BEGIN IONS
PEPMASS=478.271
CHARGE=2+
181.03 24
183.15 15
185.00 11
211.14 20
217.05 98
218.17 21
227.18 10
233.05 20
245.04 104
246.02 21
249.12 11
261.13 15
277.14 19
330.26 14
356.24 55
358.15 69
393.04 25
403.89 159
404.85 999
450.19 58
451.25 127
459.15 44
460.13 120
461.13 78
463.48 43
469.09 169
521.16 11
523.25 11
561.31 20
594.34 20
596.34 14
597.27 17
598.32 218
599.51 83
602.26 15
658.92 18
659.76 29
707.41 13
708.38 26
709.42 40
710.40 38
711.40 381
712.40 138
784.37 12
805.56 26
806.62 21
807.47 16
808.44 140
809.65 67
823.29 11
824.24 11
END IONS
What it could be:
* FPLFGGWK[Label:2H(4)]: very strong, 99%
Formula: C50H62[2H]4N10O9 | Calculated mass: 954.5265 Da | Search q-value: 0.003 | Protein match: Dolichyl-diphosphooligosaccharide--protein glycosyltransferase subunit 1 (RPN1, P04843) | Position in protein: 320-327 | Measured neutral mass: 954.527 Da | Order not fixed by the main ion series: G5-K8
Labelled peaks:
217.05	a2
245.04	b2
356.24	y6^2
358.15	b3
404.85	y7^2
451.25	y4
469.09	precursor-H2O^2
598.32	y5
599.51	y5 iso1
711.40	y6
712.40	y6 iso1
808.44	y7

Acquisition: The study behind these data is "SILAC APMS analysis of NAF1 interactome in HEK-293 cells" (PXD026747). Sample species: Homo sapiens. The peptides come from proteins digested with trypsin. Instrument used: LTQ Orbitrap Elite. Fragments were measured at unit resolution, so match them within 0.5 m/z.